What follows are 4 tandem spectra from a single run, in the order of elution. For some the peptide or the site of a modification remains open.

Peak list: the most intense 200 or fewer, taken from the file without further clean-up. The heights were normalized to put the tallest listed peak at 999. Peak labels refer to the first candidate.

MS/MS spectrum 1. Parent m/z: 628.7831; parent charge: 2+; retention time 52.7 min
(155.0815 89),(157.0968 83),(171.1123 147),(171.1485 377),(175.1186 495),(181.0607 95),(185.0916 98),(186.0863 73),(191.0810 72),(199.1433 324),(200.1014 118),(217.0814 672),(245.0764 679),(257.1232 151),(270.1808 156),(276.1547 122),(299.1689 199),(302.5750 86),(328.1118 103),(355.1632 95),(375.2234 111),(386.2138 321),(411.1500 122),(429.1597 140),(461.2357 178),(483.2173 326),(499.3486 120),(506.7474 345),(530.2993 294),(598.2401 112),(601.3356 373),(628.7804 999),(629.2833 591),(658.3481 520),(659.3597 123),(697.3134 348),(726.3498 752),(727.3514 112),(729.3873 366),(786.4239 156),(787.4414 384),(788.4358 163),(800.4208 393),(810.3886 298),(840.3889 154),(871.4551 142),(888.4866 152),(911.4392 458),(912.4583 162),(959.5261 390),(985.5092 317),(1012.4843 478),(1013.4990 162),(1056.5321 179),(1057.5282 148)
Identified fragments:
m/z 355.1632: y_3 +GE(+21.98)K
m/z 483.2173: y_5 +GA
m/z 598.2401: y_6 +D
m/z 697.3134: y_7 +V
m/z 810.3886: y_8 +I
m/z 911.4392: y_9 +T
m/z 1012.4843: y_10 +T
m/z 506.7474: y_10²⁺
m/z 245.0764: b_2 +DE
m/z 328.1118: b_3-H2O
m/z 429.1597: b_4-H2O
m/z 217.0814: a_2
m/z 628.7804: p²⁺
m/z 186.0863: int. GAG
m/z 629.2833: p²⁺+i
Best hit: DETTIVDGAGEK plus a sodium ion in place of a proton (+21.982 Da), site not determined
How sure: 90%
Not ruled out: none

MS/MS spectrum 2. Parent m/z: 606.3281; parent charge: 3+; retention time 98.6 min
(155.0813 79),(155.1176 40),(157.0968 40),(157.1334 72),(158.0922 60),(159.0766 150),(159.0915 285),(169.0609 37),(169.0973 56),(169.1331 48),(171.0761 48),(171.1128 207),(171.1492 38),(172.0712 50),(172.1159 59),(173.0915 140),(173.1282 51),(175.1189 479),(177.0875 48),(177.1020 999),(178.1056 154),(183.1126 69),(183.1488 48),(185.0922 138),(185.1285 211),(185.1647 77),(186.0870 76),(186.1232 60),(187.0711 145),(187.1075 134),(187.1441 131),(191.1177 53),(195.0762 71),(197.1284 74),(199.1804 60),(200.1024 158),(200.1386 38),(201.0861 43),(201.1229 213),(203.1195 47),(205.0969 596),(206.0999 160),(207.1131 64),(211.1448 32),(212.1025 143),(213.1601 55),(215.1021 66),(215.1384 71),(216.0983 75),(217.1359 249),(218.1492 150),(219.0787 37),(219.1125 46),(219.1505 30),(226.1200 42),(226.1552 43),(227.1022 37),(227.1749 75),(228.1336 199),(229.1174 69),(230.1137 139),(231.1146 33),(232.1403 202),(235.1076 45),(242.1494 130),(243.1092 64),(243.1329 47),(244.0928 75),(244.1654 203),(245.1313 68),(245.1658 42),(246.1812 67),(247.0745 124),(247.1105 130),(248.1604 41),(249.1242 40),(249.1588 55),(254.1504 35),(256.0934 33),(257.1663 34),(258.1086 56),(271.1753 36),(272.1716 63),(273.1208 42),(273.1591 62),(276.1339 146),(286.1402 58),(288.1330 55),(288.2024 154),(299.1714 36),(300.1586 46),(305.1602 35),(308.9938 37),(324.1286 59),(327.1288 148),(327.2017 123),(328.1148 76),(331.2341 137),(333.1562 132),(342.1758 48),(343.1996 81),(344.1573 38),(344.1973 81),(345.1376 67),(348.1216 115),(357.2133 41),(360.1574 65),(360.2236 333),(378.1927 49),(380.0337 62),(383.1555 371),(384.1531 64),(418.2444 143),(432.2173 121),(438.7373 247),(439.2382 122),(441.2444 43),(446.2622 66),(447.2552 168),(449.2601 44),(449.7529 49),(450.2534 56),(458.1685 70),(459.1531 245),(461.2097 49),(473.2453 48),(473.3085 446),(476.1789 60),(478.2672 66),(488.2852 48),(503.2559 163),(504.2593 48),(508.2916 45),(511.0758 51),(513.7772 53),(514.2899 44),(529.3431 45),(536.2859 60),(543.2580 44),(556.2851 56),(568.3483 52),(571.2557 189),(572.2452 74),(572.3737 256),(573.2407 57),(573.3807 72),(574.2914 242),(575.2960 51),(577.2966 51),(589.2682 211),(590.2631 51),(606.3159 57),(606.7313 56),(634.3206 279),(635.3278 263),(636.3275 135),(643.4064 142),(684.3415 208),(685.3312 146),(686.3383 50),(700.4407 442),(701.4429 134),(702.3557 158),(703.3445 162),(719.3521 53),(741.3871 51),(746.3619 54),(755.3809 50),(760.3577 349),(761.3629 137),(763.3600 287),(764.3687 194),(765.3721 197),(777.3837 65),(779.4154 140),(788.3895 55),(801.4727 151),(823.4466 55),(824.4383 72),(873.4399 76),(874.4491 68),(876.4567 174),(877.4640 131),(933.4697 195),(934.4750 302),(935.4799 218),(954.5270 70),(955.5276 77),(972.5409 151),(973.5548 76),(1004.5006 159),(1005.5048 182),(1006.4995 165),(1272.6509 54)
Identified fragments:
m/z 246.1812: y_2 +VK
m/z 360.2236: y_3 +N
m/z 473.3085: y_4 +I
m/z 572.3737: y_5 +V
m/z 643.4064: y_6 +A
m/z 700.4407: y_7 +G
m/z 801.4727: y_8 +T
m/z 972.5409: y_10 +GN
m/z 230.1137: b_2 +QT
m/z 345.1376: b_3 +D
m/z 476.1789: b_4 +M
m/z 589.2682: b_5 +L
m/z 702.3557: b_6 +L
m/z 343.1996: y_3-NH3
m/z 449.2601: y_9-H2O²⁺
m/z 449.7529: y_9-NH3²⁺
m/z 954.5270: y_10-H2O
m/z 955.5276: y_10-NH3
m/z 478.2672: y_10-NH3²⁺
m/z 513.7772: y_11-NH3²⁺
m/z 212.1025: b_2-H2O
m/z 327.1288: b_3-H2O
m/z 328.1148: b_3-NH3
m/z 458.1685: b_4-H2O
m/z 459.1531: b_4-NH3
m/z 571.2557: b_5-H2O
m/z 572.2452: b_5-NH3
m/z 684.3415: b_6-H2O
m/z 685.3312: b_6-NH3
m/z 755.3809: b_7-H2O
m/z 200.1024: int. AAG
m/z 228.1336: int. GAV
m/z 243.1092: int. AGN
m/z 273.1208: int. GNT
m/z 327.2017: int. VIN
m/z 344.1573: int. AGNT
m/z 348.1216: int. TDM
m/z 360.1574: int. DML
m/z 473.2453: int. DMLL
m/z 231.1146: b_2+i
m/z 450.2534: y_9-NH3²⁺+i
m/z 573.3807: y_5+i
m/z 686.3383: b_6-NH3+i
m/z 701.4429: y_7+i
Best hit: QTDMLLAAGNTGAVINVK selected as M+1
How sure: 99%
Not ruled out: none

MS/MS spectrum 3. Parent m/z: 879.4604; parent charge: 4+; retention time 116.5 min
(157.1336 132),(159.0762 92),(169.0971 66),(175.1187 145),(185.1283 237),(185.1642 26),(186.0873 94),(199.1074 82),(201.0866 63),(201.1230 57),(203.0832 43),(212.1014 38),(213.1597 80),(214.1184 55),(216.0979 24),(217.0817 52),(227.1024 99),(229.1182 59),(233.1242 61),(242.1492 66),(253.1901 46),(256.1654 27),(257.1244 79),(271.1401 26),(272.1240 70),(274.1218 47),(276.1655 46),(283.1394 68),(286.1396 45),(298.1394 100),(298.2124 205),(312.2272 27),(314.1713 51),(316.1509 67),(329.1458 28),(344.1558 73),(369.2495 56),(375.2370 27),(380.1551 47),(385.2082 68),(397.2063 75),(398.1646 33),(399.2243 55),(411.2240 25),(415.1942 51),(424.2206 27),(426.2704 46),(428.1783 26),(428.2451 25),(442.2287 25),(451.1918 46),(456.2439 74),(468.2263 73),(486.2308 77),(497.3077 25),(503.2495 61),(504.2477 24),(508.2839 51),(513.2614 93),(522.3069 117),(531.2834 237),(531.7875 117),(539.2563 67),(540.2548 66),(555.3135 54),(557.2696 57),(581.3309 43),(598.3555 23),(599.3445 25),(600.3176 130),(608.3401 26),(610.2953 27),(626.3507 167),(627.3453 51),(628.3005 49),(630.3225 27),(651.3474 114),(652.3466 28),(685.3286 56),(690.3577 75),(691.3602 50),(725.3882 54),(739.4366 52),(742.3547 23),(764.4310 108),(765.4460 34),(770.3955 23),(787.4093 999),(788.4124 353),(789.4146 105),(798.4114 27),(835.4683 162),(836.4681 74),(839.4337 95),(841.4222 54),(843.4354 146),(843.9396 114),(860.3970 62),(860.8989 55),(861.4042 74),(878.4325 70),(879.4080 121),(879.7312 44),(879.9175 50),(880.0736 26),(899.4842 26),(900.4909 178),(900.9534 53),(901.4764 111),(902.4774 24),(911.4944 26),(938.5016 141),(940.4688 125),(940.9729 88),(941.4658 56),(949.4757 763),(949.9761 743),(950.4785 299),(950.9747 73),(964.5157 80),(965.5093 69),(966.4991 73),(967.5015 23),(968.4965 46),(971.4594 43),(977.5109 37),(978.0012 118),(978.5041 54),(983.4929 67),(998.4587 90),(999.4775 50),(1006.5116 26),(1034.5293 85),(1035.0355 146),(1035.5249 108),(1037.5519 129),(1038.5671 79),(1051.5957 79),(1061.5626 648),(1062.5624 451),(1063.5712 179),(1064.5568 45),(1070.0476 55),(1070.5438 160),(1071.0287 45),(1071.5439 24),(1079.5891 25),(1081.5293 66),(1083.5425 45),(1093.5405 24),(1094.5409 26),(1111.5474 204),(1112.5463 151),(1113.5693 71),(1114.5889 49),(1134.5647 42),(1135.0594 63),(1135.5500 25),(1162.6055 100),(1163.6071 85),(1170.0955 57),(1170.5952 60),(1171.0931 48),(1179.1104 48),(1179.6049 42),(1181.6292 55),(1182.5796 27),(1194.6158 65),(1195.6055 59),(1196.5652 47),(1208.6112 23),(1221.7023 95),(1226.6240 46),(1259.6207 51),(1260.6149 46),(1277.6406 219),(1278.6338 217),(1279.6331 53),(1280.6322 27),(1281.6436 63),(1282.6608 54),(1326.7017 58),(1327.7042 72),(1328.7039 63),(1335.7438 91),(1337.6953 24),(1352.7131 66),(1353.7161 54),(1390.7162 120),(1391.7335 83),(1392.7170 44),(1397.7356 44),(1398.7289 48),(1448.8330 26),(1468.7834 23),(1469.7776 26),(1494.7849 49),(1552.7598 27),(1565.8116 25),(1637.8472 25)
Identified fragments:
m/z 175.1187: y_1 +R
m/z 276.1655: y_2 +T
m/z 375.2370: y_3 +V
m/z 522.3069: y_4 +F
m/z 651.3474: y_5 +E
m/z 764.4310: y_6 +L
m/z 835.4683: y_7 +A
m/z 964.5157: y_8 +E
m/z 1061.5626: y_9 +P
m/z 531.2834: y_9²⁺
m/z 1162.6055: y_10 +T
m/z 1277.6406: y_11 +D
m/z 1390.7162: y_12 +I
m/z 159.0762: b_2 +SA
m/z 216.0979: b_3 +G
m/z 344.1558: b_4 +Q
m/z 415.1942: b_5 +A
m/z 486.2308: b_6 +A
m/z 557.2696: b_7 +A
m/z 628.3005: b_8 +A
m/z 685.3286: b_9 +G
m/z 742.3547: b_10 +G
m/z 841.4222: b_11 +V
m/z 977.5109: b_21²⁺
m/z 1259.6207: y_11-H2O
m/z 630.3225: y_11-H2O²⁺
m/z 1113.5693: y_20-NH3²⁺
m/z 1170.0955: y_21-NH3²⁺
m/z 1226.6240: y_22-NH3²⁺
m/z 1327.7042: y_24-NH3²⁺
m/z 1469.7776: y_28-NH3²⁺
m/z 398.1646: b_5-NH3
m/z 468.2263: b_6-H2O
m/z 539.2563: b_7-H2O
m/z 610.2953: b_8-H2O
m/z 1352.7131: b_16-H2O
m/z 968.4965: b_21-H2O²⁺
m/z 186.0873: int. AGG
m/z 214.1184: int. AAA
m/z 257.1244: int. AGQ
m/z 271.1401: int. QAA
m/z 283.1394: int. NPA
m/z 298.1394: int. PEA
m/z 314.1713: int. EAL
m/z 397.2063: int. PAID
m/z 411.2240: int. PEAL
m/z 428.1783: int. PDTN
m/z 531.7875: y_9²⁺+i
m/z 540.2548: b_7-H2O+i
m/z 652.3466: y_5+i
m/z 836.4681: y_7+i
m/z 1062.5624: y_9+i
m/z 1063.5712: y_9+2i
m/z 1163.6071: y_10+i
m/z 1170.5952: y_21-NH3²⁺+i
m/z 1171.0931: y_21-NH3²⁺+2i
m/z 1260.6149: y_11-H2O+i
m/z 1278.6338: y_11+i
m/z 1279.6331: y_11+2i
m/z 1280.6322: y_11+3i
m/z 1353.7161: b_16-H2O+i
Best hit: SAGQAAAAGGVTTIITRPDTNPAIDTPEALEFVTR selected as M+3
How sure: 75%
Not ruled out: SAGQAAAAGGVTTIITRPDTN(+0.98)PAIDTPEALEFVTR selected as M+2 (25%)

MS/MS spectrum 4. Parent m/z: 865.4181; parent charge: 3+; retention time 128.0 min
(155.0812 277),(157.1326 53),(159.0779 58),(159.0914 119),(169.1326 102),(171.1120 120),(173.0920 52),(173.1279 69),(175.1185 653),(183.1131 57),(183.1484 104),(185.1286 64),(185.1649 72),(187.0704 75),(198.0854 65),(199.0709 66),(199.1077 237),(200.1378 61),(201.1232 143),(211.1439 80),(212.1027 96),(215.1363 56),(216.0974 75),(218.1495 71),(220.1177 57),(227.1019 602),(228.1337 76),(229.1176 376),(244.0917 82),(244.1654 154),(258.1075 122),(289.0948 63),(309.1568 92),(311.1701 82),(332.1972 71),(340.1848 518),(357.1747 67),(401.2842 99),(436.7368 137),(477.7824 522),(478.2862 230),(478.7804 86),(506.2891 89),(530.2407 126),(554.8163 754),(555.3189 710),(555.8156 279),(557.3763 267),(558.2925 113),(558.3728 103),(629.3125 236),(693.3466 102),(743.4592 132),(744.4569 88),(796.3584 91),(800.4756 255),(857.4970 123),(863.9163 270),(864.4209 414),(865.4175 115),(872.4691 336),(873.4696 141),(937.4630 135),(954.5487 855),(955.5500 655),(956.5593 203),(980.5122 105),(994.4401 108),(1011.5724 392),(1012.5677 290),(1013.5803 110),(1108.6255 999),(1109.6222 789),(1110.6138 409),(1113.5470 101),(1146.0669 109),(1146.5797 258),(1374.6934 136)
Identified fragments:
m/z 175.1185: y_1 +R
m/z 401.2842: y_3 +LL
m/z 557.3763: y_5 +GV
m/z 743.4592: y_6 +W
m/z 800.4756: y_7 +G
m/z 857.4970: y_8 +G
m/z 954.5487: y_9 +P
m/z 477.7824: y_9²⁺
m/z 1011.5724: y_10 +G
m/z 506.2891: y_10²⁺
m/z 1108.6255: y_11 +P
m/z 554.8163: y_11²⁺
m/z 227.1019: b_2 +PE
m/z 340.1848: b_3 +L
m/z 558.2925: b_5 +FA
m/z 994.4401: b_9
m/z 199.1077: a_2
m/z 155.0812: int. PG
m/z 212.1027: int. NP
m/z 244.0917: int. DGA
m/z 289.0948: int. GAC(+57.02)
m/z 309.1568: int. PGPG
m/z 332.1972: int. LFA
m/z 159.0914: immonium W
m/z 478.2862: y_9²⁺+i
m/z 555.3189: y_11²⁺+i
m/z 555.8156: y_11²⁺+2i
m/z 744.4569: y_6+i
m/z 955.5500: y_9+i
m/z 956.5593: y_9+2i
m/z 1012.5677: y_10+i
m/z 1109.6222: y_11+i
Best hit: PELFAYTDGAC(+57.02)SGNPGPGGWGVLLR selected as M+3
How sure: 95%
Not ruled out: none

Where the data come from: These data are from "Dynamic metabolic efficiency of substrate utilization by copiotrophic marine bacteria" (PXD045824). Organisms in this study: Alteromonas macleodii and Ruegeria pomeroyi DSS-3. Conditions of this sample: strain: DSS-3; material: cells; medium: acetate. Digestion: trypsin. The peptides were measured on Orbitrap Fusion.